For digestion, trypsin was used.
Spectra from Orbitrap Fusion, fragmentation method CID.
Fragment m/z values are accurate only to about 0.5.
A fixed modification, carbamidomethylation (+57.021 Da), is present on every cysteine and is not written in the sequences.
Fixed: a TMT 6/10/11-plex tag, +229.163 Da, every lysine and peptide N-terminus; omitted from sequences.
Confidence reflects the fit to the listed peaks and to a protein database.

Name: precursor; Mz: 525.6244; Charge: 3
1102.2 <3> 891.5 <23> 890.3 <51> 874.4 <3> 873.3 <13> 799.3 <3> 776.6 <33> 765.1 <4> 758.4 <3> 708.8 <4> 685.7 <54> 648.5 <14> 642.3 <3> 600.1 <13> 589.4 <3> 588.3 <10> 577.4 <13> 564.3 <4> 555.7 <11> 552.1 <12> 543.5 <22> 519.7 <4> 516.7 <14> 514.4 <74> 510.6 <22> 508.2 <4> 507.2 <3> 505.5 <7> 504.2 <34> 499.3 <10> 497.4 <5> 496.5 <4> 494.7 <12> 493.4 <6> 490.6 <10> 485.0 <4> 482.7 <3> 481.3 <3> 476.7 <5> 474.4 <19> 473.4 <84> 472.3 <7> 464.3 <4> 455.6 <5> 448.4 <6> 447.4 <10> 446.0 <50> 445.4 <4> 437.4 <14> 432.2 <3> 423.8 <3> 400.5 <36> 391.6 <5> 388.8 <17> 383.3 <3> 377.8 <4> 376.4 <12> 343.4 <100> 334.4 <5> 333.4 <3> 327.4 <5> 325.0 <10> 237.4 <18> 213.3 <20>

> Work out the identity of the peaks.
* 376.4 = y1 +K
* 473.4 = y2 +P
* 237.4 = y2²⁺
* 588.3 = y3 +D
* 685.7 = y4 +P
* 343.4 = y4²⁺
* 400.5 = y5²⁺ +N
* 464.3 = y6²⁺ +Q
* 564.3 = y8²⁺ +EA
* 577.4 = b3 +AFE
* 648.5 = b4 +A
* 325.0 = b4²⁺
* 776.6 = b5 +Q
* 388.8 = b5²⁺
* 446.0 = b6²⁺ +N
* 494.7 = b7²⁺ +P
* 552.1 = b8²⁺ +D
* 474.4 = y2 13C
* 589.4 = y3 13C

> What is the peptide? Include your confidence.
- AFEAQNPDPK, probability 99%

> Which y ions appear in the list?
y1, y2, y3, y4, y5, y6 and y8.

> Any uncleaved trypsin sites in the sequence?
Zero.

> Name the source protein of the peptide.
2-(3-amino-3-carboxypropyl)histidine synthase subunit 2 (DPH2, Q9BQC3), residues 137 to 146.

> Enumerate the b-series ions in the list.
b3, b4, b5, b6, b7 and b8.